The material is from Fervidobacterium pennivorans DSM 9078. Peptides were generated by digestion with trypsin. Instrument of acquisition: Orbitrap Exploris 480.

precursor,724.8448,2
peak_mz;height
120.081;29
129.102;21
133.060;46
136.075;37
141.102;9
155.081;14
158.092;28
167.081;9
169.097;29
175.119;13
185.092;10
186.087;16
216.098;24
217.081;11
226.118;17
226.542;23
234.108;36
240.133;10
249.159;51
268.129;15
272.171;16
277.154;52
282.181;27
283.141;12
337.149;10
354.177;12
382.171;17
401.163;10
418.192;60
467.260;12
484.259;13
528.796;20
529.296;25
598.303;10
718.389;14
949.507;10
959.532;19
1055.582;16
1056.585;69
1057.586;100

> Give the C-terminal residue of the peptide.
Residue: asparagine (N).

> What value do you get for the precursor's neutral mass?
(m/z − 1.00728) × 2 = 1447.675 Da.

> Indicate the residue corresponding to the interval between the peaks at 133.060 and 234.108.
The observed gap, 101.048, agrees with the residue mass of threonine (T), 101.048.

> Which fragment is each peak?
y1 (133.060), y2 (234.108), y4 (418.192), b2 (186.087), b3 (283.141), b4 (354.177), b5 (467.260), b6 (598.303), y2-H2O (216.098), y2-NH3 (217.081), y4-NH3 (401.163), b4-NH3 (337.149), a2 (158.092), int. APA (240.133), int. PAL (282.181), int. PALMA (484.259), Imm-F (120.081)

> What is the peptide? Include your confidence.
NAPALMAFTNPSTN
Certainty: very high, 99%

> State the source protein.
Glutamine synthetase, type I (Ferpe_1870, H9UEH6), residues 296 to 309.

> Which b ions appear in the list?
b2, b3, b4, b5 and b6.